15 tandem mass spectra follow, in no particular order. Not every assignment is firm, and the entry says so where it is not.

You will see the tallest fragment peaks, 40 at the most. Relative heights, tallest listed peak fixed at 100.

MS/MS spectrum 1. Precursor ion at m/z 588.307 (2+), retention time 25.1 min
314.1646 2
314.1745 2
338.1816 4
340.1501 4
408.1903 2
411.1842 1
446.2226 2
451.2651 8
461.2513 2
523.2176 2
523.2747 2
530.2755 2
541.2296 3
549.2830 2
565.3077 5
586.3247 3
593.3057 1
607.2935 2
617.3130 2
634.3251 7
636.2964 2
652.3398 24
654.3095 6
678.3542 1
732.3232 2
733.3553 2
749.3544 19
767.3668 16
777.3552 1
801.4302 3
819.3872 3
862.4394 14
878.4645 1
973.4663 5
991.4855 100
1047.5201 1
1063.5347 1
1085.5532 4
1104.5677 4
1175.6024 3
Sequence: ALELD[Dehydrated]SNLYR (confidence 70%) or ALELDS[Dehydrated]NLYR (confidence 15%)
Fragment ions under the best match:
- 991.4855: y8
- 652.3398: y5
- 749.3544: y6
- 862.4394: y7
- 451.2651: y3
- 634.3251: y5-H2O
- 973.4663: y8-H2O
- 565.3077: y4
- 340.1501: ELD[Dehydrated] internal
- 1104.5677: y9
- 338.1816: y2
- 1175.6024: prec
- 732.3232: y6-NH3

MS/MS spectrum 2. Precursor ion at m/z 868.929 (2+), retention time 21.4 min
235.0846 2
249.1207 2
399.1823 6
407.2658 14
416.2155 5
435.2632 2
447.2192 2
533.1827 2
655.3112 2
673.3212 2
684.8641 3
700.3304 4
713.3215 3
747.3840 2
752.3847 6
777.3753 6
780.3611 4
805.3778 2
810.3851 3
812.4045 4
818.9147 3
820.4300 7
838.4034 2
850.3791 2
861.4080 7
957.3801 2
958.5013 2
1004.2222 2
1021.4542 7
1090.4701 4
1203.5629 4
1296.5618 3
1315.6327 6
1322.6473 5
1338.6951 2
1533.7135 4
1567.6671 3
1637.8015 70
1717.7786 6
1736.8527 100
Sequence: GH[Carbamidomethyl]FGPINSVAFHPDGK (confidence 15%) or [Carbamidomethyl]-GHFGPINSVAFHPDGK (confidence 10%) or GHFGPINSVAFH[Carbamidomethyl]PDGK (confidence 5%)
Fragment ions under the best match:
- 1736.8527: prec
- 399.1823: b3
- 416.2155: y4
- 1533.7135: b14
- 700.3304: y6
- 850.3791: b8-NH3
- 1338.6951: y13

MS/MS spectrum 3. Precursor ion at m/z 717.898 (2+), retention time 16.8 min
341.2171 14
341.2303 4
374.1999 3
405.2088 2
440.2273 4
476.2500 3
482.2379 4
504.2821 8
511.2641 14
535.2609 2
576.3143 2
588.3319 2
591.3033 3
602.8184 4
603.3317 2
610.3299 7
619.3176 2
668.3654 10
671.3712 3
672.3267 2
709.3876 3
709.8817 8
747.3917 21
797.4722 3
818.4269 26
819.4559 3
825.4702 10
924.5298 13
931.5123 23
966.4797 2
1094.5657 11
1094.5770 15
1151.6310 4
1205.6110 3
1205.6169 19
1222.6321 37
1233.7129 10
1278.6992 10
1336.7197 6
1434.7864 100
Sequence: VIQYLAHVASS[Dehydrated]HK (confidence 45%) or VIQYLAHVAS[Dehydrated]SHK (confidence 45%)
Fragment ions under the best match:
- 1434.7864: prec
- 1222.6321: y11
- 818.4269: y8
- 931.5123: y9
- 747.3917: y7
- 1094.5770: y10
- 511.2641: y5
- 341.2171: b3
- 924.5298: b8
- 668.3654: y12^2
- 825.4702: b7
- 504.2821: b4
- 610.3299: y6
- 440.2273: y4
- 1151.6310: b11
- 602.8184: y11-H2O^2
- 1205.6110: y11-NH3
- 374.1999: y7^2
- 797.4722: a7
- 709.3876: prec-NH3^2
- 476.2500: QYLA internal
- 671.3712: b6-NH3
- 576.3143: b11^2

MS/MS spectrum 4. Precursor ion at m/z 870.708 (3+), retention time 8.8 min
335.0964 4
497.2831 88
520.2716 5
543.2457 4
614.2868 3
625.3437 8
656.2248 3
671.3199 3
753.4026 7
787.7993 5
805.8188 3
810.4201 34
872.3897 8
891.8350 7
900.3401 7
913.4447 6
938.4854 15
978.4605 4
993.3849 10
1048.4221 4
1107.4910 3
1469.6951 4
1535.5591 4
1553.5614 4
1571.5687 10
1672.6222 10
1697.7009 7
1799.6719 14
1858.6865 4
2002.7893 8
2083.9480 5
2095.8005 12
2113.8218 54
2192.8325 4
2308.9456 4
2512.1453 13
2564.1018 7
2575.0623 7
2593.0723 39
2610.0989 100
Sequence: [Glu->pyro-Glu]-EDGNEEDKENQGDETQGQQPPQR (confidence 35%)
Fragment ions:
- 2610.0989: prec
- 497.2831: y4
- 2113.8218: b19
- 810.4201: y7
- 938.4854: y8
- 2095.8005: b19-H2O
- 1672.6222: b15
- 993.3849: b18^2
- 1571.5687: b14
- 625.3437: y5
- 753.4026: y6
- 891.8350: b16-H2O^2
- 2083.9480: y18
- 520.2716: y9^2
- 1553.5614: b14-H2O
- 1048.4221: b19-H2O^2
- 2192.8325: b20-H2O
- 656.2248: b6

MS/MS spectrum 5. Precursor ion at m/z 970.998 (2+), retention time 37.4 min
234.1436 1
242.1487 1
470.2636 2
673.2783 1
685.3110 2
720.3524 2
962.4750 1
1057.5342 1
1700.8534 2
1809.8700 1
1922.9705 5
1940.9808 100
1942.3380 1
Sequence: LQVELDSVTGLLSQSDSK and a sodium ion in place of a proton (+21.982 Da), position not fixed by the fragments (confidence 40%)
Fragment ions:
- 1940.9808: prec
- 470.2636: b4
- 234.1436: y2
- 1057.5342: y10
- 673.2783: y6
- 1809.8700: y17-H2O
- 962.4750: prec-NH3^2
- 242.1487: b2

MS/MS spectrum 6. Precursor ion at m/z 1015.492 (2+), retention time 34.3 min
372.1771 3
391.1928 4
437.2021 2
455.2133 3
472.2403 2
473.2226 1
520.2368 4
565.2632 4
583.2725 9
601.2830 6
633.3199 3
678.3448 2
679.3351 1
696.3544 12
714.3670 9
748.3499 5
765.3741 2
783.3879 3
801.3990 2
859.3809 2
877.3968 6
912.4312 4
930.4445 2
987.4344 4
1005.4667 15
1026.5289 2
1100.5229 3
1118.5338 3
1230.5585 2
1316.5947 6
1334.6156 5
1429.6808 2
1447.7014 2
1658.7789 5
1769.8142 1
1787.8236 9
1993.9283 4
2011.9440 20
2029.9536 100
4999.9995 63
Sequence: ELET[Dehydrated]QISELQEDLESER (confidence 85%)
Explained intensity: 62%
Fragment ions:
- 2029.9536: prec
- 696.3544: b6
- 1787.8236: y15
- 583.2725: b5
- 1316.5947: y11-H2O
- 877.3968: y7
- 1658.7789: y14
- 1334.6156: y11
- 748.3499: y6
- 987.4344: y8-H2O
- 520.2368: y4
- 565.2632: b5-H2O
- 391.1928: y3
- 912.4312: b8
- 1118.5338: y9
- 783.3879: b7
- 633.3199: y5
- 1100.5229: y9-H2O
- 372.1771: b3
- 455.2133: b4
- 678.3448: b6-H2O
- 765.3741: b7-H2O
- 437.2021: b4-H2O
- 859.3809: y7-H2O
- 1230.5585: y10-NH3
- 1429.6808: y12-H2O
- 1447.7014: y12
- 679.3351: b6-NH3
- 1769.8142: y15-H2O

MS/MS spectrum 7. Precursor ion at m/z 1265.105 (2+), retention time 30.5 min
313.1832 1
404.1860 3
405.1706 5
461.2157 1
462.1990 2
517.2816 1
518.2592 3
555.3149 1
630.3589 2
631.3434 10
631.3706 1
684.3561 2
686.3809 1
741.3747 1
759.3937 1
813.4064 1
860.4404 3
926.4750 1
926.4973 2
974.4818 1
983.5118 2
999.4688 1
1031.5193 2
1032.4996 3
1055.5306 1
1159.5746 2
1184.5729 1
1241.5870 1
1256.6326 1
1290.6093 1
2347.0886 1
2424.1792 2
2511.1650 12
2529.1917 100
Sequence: no reliable match

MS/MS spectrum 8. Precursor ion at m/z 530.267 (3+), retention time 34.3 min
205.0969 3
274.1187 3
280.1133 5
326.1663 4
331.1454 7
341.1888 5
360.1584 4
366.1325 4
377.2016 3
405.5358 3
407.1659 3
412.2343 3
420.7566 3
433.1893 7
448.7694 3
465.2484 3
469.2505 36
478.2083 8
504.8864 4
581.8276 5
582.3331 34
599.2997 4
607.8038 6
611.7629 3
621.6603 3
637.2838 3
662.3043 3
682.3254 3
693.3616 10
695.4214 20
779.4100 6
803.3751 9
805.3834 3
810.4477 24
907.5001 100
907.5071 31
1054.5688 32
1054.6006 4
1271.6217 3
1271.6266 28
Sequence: GFLGC[Carbamidomethyl]FPDIIGAH[Carbamidomethyl]K (confidence 70%)
Fragment ions:
- 907.5001: y8
- 469.2505: y4
- 582.3331: y5
- 1054.5688: y9
- 810.4477: y7
- 695.4214: y6
- 331.1454: LGC[Carbamidomethyl] internal
- 607.8038: y10^2
- 360.1584: FPD internal
- 205.0969: b2
- 412.2343: y3
- 1271.6217: y11

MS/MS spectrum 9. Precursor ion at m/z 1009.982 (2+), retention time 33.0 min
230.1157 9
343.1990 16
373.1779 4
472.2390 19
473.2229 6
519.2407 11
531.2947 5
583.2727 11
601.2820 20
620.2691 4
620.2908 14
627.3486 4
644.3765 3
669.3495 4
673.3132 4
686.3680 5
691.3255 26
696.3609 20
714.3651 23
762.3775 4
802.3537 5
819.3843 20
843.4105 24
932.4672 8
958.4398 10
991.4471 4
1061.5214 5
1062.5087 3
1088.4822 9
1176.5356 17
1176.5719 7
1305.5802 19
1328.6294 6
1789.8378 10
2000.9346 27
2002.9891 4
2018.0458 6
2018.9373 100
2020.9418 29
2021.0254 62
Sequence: TQLEELEDELQATE[Carbamidomethyl]DAK (confidence 40%) or TQLEELEDELQATED[Carbamidomethyl]AK (confidence 30%)
Fragment ions under the best match:
- 2018.9373: prec
- 691.3255: y6
- 843.4105: b7
- 714.3651: b6
- 601.2820: b5
- 696.3609: b6-H2O
- 819.3843: y7
- 472.2390: b4
- 1305.5802: y11
- 1176.5356: y10
- 343.1990: b3
- 620.2908: y5
- 583.2727: b5-H2O
- 519.2407: y4
- 1789.8378: y15
- 958.4398: b8
- 230.1157: b2
- 932.4672: y8
- 1328.6294: b11
- 1061.5214: y9
- 802.3537: y7-NH3
- 686.3680: a6
- 673.3132: y6-H2O

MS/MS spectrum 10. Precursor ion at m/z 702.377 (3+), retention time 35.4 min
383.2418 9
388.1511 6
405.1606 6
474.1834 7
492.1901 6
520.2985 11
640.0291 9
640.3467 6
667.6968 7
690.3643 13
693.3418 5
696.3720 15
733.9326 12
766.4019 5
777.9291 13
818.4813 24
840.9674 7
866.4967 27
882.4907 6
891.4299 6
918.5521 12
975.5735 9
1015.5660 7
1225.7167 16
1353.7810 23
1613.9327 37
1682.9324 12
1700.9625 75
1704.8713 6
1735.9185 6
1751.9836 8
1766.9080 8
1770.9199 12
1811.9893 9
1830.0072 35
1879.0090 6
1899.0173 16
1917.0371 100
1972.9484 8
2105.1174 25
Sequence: STSESFIQH[Carbamidomethyl]IVSLVHHVK (confidence 65%)
Fragment ions:
- 1917.0371: y16
- 1700.9625: y14
- 1613.9327: y13
- 1830.0072: y15
- 2105.1174: prec
- 1353.7810: y11
- 1225.7167: y10
- 1899.0173: y16-H2O
- 696.3720: prec-H2O^3
- 1682.9324: y14-H2O
- 918.5521: y8
- 733.9326: y12^2
- 520.2985: y4
- 383.2418: y3
- 1811.9893: y15-H2O
- 474.1834: b5-H2O
- 405.1606: b4
- 492.1901: b5
- 1704.8713: b15-H2O

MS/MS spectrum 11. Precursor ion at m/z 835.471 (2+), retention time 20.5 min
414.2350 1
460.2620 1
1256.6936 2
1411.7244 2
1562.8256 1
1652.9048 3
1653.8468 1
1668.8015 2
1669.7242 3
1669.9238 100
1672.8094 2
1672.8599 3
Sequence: [Carbamidomethyl]-LKDVLLQVEDERR (confidence 20%) or LKD[Carbamidomethyl]VLLQVEDERR (confidence 15%)
Fragment ions under the best match:
- 1669.9238: prec
- 1256.6936: y10
- 460.2620: y3
- 414.2350: b3

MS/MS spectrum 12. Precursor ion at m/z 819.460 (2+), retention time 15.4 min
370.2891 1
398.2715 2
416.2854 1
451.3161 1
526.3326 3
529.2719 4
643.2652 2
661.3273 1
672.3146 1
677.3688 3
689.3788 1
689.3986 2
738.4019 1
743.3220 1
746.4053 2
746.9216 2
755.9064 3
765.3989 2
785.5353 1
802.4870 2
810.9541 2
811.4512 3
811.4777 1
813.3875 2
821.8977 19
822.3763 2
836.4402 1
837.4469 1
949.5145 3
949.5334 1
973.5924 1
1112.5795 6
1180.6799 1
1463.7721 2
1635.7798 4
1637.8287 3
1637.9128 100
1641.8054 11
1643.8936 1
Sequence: K[Carbamidomethyl]VIQYLAHVASSHK (confidence 45%) or [Carbamidomethyl]-KVIQYLAHVASSHK (confidence 25%)
Fragment ions under the best match:
- 1637.9128: prec
- 1112.5795: y10
- 529.2719: y5
- 811.4512: prec-NH3^2 iso1
- 526.3326: b4
- 949.5145: y9
- 677.3688: y12^2
- 765.3989: y7
- 746.4053: b13^2
- 398.2715: b3
- 802.4870: b6
- 810.9541: prec-NH3^2
- 689.3986: b5
- 1180.6799: b10
- 836.4402: y8

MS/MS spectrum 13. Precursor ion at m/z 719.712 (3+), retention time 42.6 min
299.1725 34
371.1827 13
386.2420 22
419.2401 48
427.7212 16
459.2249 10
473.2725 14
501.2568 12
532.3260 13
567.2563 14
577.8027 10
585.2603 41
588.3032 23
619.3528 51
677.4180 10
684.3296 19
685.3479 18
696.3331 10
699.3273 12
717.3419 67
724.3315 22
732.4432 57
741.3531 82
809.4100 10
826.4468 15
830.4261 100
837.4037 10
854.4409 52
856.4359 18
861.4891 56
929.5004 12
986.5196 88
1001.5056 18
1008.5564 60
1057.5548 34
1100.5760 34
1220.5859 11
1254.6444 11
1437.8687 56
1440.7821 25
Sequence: [Carbamidomethyl]-LAGGNDVGIFVAGVLEDSPAAK (confidence 40%) or LAGGND[Carbamidomethyl]VGIFVAGVLEDSPAAK (confidence 20%)
Fragment ions under the best match:
- 830.4261: y8
- 986.5196: y10
- 741.3531: b8
- 717.3419: y7
- 854.4409: b9
- 585.2603: b6
- 299.1725: b3
- 1100.5760: b11
- 1057.5548: y11
- 1440.7821: b15
- 588.3032: y6
- 386.2420: y4
- 724.3315: b8-NH3
- 684.3296: b7
- 1001.5056: b10
- 826.4468: a9
- 567.2563: b6-H2O
- 473.2725: y5
- 699.3273: y7-H2O
- 929.5004: y9
- 837.4037: b9-NH3

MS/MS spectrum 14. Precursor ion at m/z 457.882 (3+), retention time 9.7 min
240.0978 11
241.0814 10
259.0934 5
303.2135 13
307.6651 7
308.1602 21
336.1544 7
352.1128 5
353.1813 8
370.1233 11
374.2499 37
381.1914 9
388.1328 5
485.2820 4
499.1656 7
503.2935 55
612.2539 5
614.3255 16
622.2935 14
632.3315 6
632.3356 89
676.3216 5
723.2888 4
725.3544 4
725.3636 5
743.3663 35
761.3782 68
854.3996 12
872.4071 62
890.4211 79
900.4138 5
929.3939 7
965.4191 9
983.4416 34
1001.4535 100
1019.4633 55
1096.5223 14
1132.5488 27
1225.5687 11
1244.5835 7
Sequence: [Glu->pyro-Glu]-EQLEEEEEAKR (confidence 65%)
Fragment ions:
- 1001.4535: y8-H2O
- 632.3356: y5
- 890.4211: y7
- 761.3782: y6
- 872.4071: y7-H2O
- 1019.4633: y8
- 503.2935: y4
- 374.2499: y3
- 743.3663: y6-H2O
- 1132.5488: y9
- 308.1602: y5-NH3^2
- 614.3255: y5-H2O
- 622.2935: y10-NH3^2
- 303.2135: y2
- 370.1233: EEE-H2O internal
- 240.0978: b2
- 241.0814: EE-H2O internal
- 381.1914: y6^2
- 353.1813: b3
- 336.1544: b3-NH3
- 307.6651: y5-H2O^2
- 388.1328: EEE internal
- 259.0934: EE internal
- 485.2820: y4-H2O
- 723.2888: b6-NH3

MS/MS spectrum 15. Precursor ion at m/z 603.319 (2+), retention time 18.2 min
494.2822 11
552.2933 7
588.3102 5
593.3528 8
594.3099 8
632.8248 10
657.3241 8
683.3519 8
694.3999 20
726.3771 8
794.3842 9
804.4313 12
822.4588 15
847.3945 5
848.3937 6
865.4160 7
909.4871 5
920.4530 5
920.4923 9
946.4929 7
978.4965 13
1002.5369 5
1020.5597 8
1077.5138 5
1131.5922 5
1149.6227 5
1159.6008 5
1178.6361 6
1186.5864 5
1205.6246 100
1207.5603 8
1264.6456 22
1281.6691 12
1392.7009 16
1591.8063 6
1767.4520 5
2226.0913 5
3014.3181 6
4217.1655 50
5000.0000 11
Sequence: AGVLAHLEEE[Dehydrated]R (confidence 30%)
Fragment ions:
- 978.4965: y8
- 794.3842: y6
- 920.4923: b9
- 657.3241: y5
- 594.3099: prec-H2O^2
- 865.4160: y7
- 848.3937: y7-NH3
- 847.3945: y7-H2O

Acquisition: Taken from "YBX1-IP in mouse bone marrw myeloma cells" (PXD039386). Organism(s): Mus musculus. Proteins interacting with YBX1 were immunoprecipitated from total lysate of mouse bone marrow myeloma cells using a YBX1 antibody and identified by mass spectrometry. Sample details: material: bone marrow myeloma cells; treatment: immunoprecipitation with anti-YBX1 antibody; extract: YBX1 immunoprecipitate, in-gel trypsin digest. Enzyme used for proteolysis: trypsin. Note that the data were acquired on Q Exactive HF with CID fragmentation.